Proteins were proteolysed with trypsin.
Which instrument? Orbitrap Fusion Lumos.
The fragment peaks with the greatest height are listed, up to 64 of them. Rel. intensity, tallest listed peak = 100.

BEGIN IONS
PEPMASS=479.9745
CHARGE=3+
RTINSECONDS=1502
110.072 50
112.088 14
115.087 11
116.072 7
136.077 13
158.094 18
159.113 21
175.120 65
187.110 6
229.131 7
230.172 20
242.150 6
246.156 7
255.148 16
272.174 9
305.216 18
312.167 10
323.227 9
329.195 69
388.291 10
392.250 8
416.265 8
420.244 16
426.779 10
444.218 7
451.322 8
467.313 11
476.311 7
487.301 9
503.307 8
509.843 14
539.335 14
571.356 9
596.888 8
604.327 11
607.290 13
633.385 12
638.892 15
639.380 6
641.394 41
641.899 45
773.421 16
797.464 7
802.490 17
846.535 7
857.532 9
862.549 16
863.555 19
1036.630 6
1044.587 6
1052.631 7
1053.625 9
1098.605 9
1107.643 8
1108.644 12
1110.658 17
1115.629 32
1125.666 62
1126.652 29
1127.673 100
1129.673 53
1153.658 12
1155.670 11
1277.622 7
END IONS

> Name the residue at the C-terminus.
R, that is, arginine.

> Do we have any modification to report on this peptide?
Yes, it bears a TMTpro tag on the N-terminus and a TMTpro tag on K2.

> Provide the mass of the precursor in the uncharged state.
Taking the proton mass 1.00728 off the m/z and then multiplying by 3 gives 1436.902 Da.

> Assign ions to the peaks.
175.12 is y1 +R; 246.16 is y2 +A; 416.27 is y4 +GL; 487.30 is y5 +A; 509.84 is y7^2 +K(+304.21)V; 420.24 is b1 +(+304.21)-D; 426.78 is b2^2 +K(+304.21); 476.31 is b3^2 +V; 596.89 is b6^2 +AGL; 158.09 is y1-NH3; 229.13 is y2-NH3; 467.31 is b3-H2O^2; 392.25 is a1; 112.09 is Imm-R-NH3; 305.22 is intact tag

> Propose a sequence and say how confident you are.
(+304.21)-DK(+304.21)VAGLAR
Match confidence: firm, 99%

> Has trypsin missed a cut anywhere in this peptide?
Missed sites: 1, after K2.

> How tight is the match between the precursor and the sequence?
Calculated m/z 479.9726 implies an error of +3.9 ppm.

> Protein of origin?
Elongator complex protein 1 (Elp1, Q7TT37), residues 1044 to 1051.

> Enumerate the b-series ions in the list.
b1, b2, b3 and b6.